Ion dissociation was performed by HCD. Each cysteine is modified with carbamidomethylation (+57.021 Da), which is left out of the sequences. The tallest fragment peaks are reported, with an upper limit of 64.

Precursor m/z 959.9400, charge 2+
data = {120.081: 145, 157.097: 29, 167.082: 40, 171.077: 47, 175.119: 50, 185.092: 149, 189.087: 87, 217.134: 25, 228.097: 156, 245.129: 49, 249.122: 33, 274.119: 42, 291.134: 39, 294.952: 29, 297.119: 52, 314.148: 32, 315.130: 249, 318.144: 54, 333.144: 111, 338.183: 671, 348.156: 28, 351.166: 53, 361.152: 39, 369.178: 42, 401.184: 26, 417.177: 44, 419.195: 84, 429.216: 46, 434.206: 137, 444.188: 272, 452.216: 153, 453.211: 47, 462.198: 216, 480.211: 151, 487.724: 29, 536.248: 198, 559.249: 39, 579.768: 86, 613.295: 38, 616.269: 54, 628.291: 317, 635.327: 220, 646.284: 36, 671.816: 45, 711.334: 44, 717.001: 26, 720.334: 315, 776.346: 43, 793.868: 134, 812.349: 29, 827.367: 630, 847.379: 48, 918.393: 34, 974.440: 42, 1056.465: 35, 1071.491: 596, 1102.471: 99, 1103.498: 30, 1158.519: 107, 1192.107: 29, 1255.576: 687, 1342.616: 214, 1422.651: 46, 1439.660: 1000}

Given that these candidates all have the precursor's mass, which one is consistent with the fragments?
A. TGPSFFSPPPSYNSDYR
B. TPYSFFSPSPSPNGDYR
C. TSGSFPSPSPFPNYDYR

Answer: C
Looking at matched b and y ions, we get 3 for A, 3 for B and 20 for C.

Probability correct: 99%
Fragment assignments: immonium F = 120.081 | PS-CO internal = 157.097 | PS-H2O internal = 167.082 | b2-H2O+ = 171.077 | y1+ = 175.119 | PS internal = 185.092 | b2+ = 189.087 | FP-CO internal = 217.134 | b3-H2O+ = 228.097 | FP internal = 245.129 | b4-H2O+ = 315.130 | b4+ = 333.144 | y2+ = 338.183 | PSPS internal = 369.178 | SFPS internal = 419.195 | FPSP internal = 429.216 | a5+ = 452.216 | y3+ = 453.211 | b5-H2O+ = 462.198 | b5+ = 480.211 | y8++ = 536.248 | b6-H2O+ = 559.249 | y9++ = 579.768 | PSPSPF internal = 613.295 | y4+ = 616.269 | y10++ = 628.291 | b7-H2O+ = 646.284 | y11++ = 671.816 | y12-H2O++ = 711.334 | y12++ = 720.334 | y13++ = 793.868 | y6+ = 827.367 | y7+ = 974.440 | y8+ = 1071.491 | y9+ = 1158.519 | y10+ = 1255.576 | y11+ = 1342.616 | y12-NH3+ = 1422.651 | y12+ = 1439.660